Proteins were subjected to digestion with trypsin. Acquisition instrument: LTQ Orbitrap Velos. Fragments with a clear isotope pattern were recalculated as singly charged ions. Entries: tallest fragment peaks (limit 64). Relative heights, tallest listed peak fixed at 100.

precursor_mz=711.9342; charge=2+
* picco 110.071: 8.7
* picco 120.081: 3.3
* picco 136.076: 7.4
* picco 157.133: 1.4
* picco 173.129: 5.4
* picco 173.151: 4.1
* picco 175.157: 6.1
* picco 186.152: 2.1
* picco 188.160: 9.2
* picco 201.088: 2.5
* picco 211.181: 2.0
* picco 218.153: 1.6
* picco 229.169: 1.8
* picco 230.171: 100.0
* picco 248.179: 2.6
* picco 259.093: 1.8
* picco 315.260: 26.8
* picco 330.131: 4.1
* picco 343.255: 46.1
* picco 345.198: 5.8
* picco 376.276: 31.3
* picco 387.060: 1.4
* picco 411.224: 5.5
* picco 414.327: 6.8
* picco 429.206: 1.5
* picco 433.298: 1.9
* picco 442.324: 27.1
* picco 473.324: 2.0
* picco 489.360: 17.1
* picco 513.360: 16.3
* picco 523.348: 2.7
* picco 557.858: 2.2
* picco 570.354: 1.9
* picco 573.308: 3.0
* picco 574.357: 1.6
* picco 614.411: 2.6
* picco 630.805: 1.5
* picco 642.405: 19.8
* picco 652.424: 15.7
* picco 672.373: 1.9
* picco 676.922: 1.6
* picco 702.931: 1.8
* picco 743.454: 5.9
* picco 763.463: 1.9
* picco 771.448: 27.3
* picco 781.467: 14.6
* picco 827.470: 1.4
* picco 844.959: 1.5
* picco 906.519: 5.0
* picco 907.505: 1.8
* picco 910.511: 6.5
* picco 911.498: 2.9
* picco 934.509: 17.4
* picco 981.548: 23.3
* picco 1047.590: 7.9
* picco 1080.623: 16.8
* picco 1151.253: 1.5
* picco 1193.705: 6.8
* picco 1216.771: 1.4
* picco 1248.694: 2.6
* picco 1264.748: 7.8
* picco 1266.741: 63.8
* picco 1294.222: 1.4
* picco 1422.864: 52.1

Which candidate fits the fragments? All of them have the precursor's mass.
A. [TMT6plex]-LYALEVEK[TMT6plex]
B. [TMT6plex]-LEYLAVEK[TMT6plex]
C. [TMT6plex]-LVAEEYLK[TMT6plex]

[TMT6plex]-LVAEEYLK[TMT6plex], choice C.

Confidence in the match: 0.99
Fragment annotation:
136.076  imm. Y
201.088  internal AE
230.171  intact tag
259.093  internal EE
315.260  a1
330.131  internal AEE
343.255  b1
376.276  y1
414.327  a2
442.324  b2
489.360  y2
513.360  b3
614.411  a4
642.405  b4
652.424  y3
702.931  p-H2O++
743.454  a5
763.463  y4-H2O
771.448  b5
781.467  y4
906.519  a6
910.511  y5
934.509  b6
981.548  y6
1047.590  b7
1080.623  y7
1422.864  p